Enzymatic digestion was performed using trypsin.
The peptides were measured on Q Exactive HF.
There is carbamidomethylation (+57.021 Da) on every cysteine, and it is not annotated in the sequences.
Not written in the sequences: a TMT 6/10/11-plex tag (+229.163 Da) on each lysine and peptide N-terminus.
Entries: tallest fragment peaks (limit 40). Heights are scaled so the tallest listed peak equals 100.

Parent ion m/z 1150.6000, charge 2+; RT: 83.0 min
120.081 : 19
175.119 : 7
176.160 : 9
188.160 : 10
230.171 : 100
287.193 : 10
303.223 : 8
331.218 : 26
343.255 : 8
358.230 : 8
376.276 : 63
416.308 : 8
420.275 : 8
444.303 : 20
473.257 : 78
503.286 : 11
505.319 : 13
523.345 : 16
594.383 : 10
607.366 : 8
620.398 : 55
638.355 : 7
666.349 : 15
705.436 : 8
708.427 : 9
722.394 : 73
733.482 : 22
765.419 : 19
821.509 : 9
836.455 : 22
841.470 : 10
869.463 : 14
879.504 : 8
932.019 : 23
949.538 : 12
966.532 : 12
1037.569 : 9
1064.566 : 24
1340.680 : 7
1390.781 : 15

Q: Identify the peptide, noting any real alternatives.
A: TLYDFPGNDAEDLPFK [very strong]

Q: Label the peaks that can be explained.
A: cleaved tag at 230.171 | b4+ at 722.394 | y1+ at 376.276 | y3+ at 620.398 | b1+ at 331.218 | y4+ at 733.482 | b2+ at 444.303 | imm(F) at 120.081 | y2+ at 523.345 | b5+ at 869.463 | a5+ at 841.470 | a1+ at 303.223 | b3+ at 607.366 | a2+ at 416.308

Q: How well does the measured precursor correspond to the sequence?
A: Expected m/z 1150.5962; deviation +3.3 ppm.